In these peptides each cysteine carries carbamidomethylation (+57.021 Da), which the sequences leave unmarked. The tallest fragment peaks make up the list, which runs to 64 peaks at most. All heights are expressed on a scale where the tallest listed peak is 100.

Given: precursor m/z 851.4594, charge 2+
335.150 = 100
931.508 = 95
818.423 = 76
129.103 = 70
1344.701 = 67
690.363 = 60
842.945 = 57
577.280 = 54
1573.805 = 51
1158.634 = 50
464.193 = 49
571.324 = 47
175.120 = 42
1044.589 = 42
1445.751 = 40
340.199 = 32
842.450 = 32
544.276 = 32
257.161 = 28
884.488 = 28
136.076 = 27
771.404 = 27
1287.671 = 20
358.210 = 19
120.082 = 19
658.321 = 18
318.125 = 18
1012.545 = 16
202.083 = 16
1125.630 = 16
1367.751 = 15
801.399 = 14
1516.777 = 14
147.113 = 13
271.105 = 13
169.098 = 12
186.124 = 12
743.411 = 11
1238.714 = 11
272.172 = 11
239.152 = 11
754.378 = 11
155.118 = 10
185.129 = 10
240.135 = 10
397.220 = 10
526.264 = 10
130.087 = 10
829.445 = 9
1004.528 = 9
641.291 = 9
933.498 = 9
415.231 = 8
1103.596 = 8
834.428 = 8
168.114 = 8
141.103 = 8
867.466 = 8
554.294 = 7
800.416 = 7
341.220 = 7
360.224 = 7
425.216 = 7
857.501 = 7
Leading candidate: KGATGENLLQLLECR
Posterior probability: 0.99
Elemental formula: C71H124N22O24S | Error: +9.6 ppm | Explained intensity: 79% | Order not shown by the fragments: none
Fragment ions:
168.114,b2-18
169.098,b2-17
175.120,y1
186.124,b2
239.152,b3-18
240.135,b3-17
257.161,b3
318.125,y2-17
335.150,y2
340.199,b4-18
341.220,internal NLL
358.210,b4
397.220,b5-18
415.231,b5
464.193,y3
526.264,b6-18
544.276,b6
577.280,y4
641.291,b7-17
658.321,b7
690.363,y5
743.411,a8
754.378,b8-17
771.404,b8
800.416,y6-18
801.399,y6-17
818.423,y6
842.450,parent-18^2+
842.945,parent-17^2+
867.466,b9-17
884.488,b9
931.508,y7
1012.545,b10
1044.589,y8
1125.630,b11
1158.634,y9
1238.714,b12
1287.671,y10
1344.701,y11
1367.751,b13
1445.751,y12
1516.777,y13
1573.805,y14

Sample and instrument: The enzyme used for digestion was trypsin. Fragmentation by HCD; spectra measured on Q Exactive HF-X.